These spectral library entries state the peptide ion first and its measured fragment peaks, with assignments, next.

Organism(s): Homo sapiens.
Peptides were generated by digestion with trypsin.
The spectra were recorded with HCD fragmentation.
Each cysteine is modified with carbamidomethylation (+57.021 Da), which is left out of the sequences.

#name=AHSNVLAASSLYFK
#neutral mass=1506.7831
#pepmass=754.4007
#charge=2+
MZ  Int.  Annotation
110.072  8  Imm-H
120.081  7  Imm-F
129.102  10  y1-18
136.076  9  Imm-Y
147.113  11  y1
166.061  8
181.108  15  a2
192.076  17
209.103  100  b2
278.125  8  b3-18
294.181  17  y2
296.135  19  b3
392.170  4  b4-18
410.178  8  b4
457.245  11  y3
481.251  10  a5
509.247  24  b5
622.332  11  b6
657.363  4  y5
693.365  7  b7
709.884  4  y13-18^2+
710.385  4  y13-18^2+ 13C
718.882  13  y13^2+
719.383  13  y13^2+ 13C
724.363  6
724.882  4
736.880  12
744.390  7  y6
745.397  26  p-18^2+
764.411  5  b8
815.433  17  y7
886.467  25  y8
999.553  32  y9
1033.542  5  b11-18
1047.572  4
1098.621  7  y10
1212.659  13  y11
1214.637  10
1282.695  4
1299.695  43  y12
$$$$
Assignment confidence: high, 99%

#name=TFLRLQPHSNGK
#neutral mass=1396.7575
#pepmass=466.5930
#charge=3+
MZ  Int.  Annotation
111.117  7
120.081  21  Imm-F
129.102  13  y1-18
130.087  7  y1-17
149.024  75
170.117  24
175.119  11
194.114  23
205.086  12
207.124  10
210.110  36
212.125  51
221.129  100  a2
249.123  13  b2
250.988  92
294.951  27
405.208  36  y4
460.919  22  p-17^3+
461.252  33  p-17^3+ 13C
483.281  8
483.342  12
502.277  7
511.341  13
518.782  8  y9^2+
542.268  13  y5
566.817  27  y10-17^2+
575.329  94  y10^2+
576.324  11
622.300  8  y6-17
626.333  7  b11^2+
626.822  7
631.391  10  b5
635.341  11
639.323  39  y6
640.335  37
648.862  35  y11^2+
658.399  13
757.286  8
759.451  44  b6
909.424  12
$$$$
Assignment confidence: high, 99%